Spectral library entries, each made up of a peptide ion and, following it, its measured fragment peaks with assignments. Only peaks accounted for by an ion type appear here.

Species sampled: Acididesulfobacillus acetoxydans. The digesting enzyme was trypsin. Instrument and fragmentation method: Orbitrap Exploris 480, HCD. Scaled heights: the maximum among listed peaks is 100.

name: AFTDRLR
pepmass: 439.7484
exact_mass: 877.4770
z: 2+
Mz: [112.088, 120.081, 158.093, 175.120, 191.119, 219.113, 280.172, 288.204, 322.182, 330.695, 395.716, 404.229, 427.279, 430.742, 444.309, 542.306, 559.334, 591.290, 642.369, 643.355, 660.386, 676.382, 704.377, 790.427]
height: [11, 76, 3, 46, 87, 27, 4, 8, 3, 9, 13, 26, 10, 24, 6, 21, 3, 23, 7, 100, 15, 9, 9, 16]
ann: ["R-NH3 immonium", "F immonium", "y1-NH3", "y1", "a2", "b2", "y4^2+", "y2", "y5-NH3^2+", "y5^2+", "y6-NH3^2+", "y6^2+", "y3-NH3", "p-H2O^2+", "y3", "y4-NH3", "y4", "b5", "y5-H2O", "y5-NH3", "y5", "a6", "b6", "y6-NH3"]
Estimated probability: 99%

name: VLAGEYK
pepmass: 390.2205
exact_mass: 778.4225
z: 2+
Mz: [129.103, 130.087, 136.077, 147.114, 185.166, 213.162, 310.178, 496.243, 567.279, 680.369]
height: [100, 18, 5, 14, 21, 4, 12, 4, 35, 13]
ann: ["y1-H2O", "y1-NH3", "Y immonium", "y1", "a2", "b2", "y2", "y4", "y5", "y6"]
Estimated probability: 98%

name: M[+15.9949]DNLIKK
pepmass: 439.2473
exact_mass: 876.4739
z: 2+
Mz: [129.103, 130.087, 147.114, 199.072, 257.199, 263.071, 275.210, 313.118, 377.116, 388.294, 407.248, 426.204, 430.239, 430.734, 490.199, 501.380, 615.424, 730.459]
height: [100, 27, 54, 8, 8, 15, 18, 9, 10, 10, 67, 13, 6, 16, 27, 9, 23, 24]
ann: ["y1-H2O", "y1-NH3", "y1", "b2-CH4SO", "y2-H2O", "b2", "y2", "b3-CH4SO", "b3", "y3", "p-CH4SO^2+", "b4-CH4SO", "p-H2O^2+", "p-NH3^2+", "b4", "y4", "y5", "y6"]
Estimated probability: 99%

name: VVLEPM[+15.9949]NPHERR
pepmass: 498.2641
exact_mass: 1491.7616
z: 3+
Mz: [102.055, 171.150, 175.120, 199.145, 331.223, 494.759, 518.247, 526.759, 559.280, 582.278, 591.277, 615.823, 638.822, 639.311, 647.823, 665.355, 697.359]
height: [4, 60, 28, 29, 4, 43, 11, 57, 9, 4, 17, 100, 4, 6, 84, 14, 19]
ann: ["E immonium", "a2", "y1", "b2", "y2", "y8-CH4SO^2+", "y8-NH3^2+", "y8^2+", "y9-CH4SO^2+", "y9-H2O^2+", "y9^2+", "y10-CH4SO^2+", "y10-H2O^2+", "y10-NH3^2+", "y10^2+", "y11-CH4SO^2+", "y11^2+"]
Estimated probability: 99%

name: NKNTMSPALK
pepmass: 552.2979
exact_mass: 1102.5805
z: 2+
Mz: [129.103, 130.087, 147.114, 169.099, 225.135, 226.120, 243.146, 260.198, 282.184, 339.181, 340.161, 357.189, 369.215, 387.182, 428.289, 434.173, 486.268, 486.766, 495.277, 515.322, 543.300, 543.790, 646.361, 676.314, 747.411, 843.440, 844.419, 861.454]
height: [87, 13, 31, 3, 8, 34, 22, 13, 4, 3, 7, 10, 3, 3, 34, 3, 3, 4, 20, 19, 16, 37, 19, 5, 50, 9, 23, 100]
ann: ["y1-H2O", "y1-NH3", "y1", "internal-PA", "b2-H2O", "b2-NH3", "b2", "y2", "internal-PAL", "b3-H2O", "b3-NH3", "b3", "internal-SPAL", "b7^2+", "y4", "internal-NTMS", "y9-H2O^2+", "y9-NH3^2+", "y9^2+", "y5", "p-H2O^2+", "p-NH3^2+", "y6", "b6", "y7", "y8-H2O", "y8-NH3", "y8"]
Estimated probability: 99%